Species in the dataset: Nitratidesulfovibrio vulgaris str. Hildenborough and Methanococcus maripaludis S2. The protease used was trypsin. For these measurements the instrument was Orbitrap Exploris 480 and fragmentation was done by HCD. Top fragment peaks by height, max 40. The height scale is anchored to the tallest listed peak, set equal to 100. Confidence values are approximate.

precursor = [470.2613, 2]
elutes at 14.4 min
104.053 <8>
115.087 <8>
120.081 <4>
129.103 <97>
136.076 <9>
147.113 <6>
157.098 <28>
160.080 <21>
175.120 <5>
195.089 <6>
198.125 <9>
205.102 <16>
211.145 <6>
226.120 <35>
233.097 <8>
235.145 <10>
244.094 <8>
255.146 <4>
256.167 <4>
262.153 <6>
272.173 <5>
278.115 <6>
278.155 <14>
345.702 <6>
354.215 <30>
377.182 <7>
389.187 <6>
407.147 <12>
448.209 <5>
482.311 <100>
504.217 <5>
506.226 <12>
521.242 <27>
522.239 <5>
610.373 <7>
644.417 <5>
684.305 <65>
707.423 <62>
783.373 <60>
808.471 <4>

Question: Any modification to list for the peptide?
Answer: Negative.

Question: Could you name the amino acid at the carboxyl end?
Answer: Arginine, written R.

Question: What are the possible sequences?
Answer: MTPQPLPR, confident

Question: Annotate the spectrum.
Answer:
104.053  M immonium
175.120  y(1)
205.102  a(2)
233.097  b(2)
255.146  y(2)-NH3
272.173  y(2)
345.702  y(6)-NH3^2+
354.215  y(6)^2+
482.311  y(4)
610.373  y(5)
707.423  y(6)
808.471  y(7)
Likely also present: GVVYNEMK, charge 2, m/z 470.24; its peaks: y(1) 147.113, b(2) 157.098, b(3) 256.167, y(2) 278.155, y(4) 521.242, y(5) 684.305, y(6) 783.373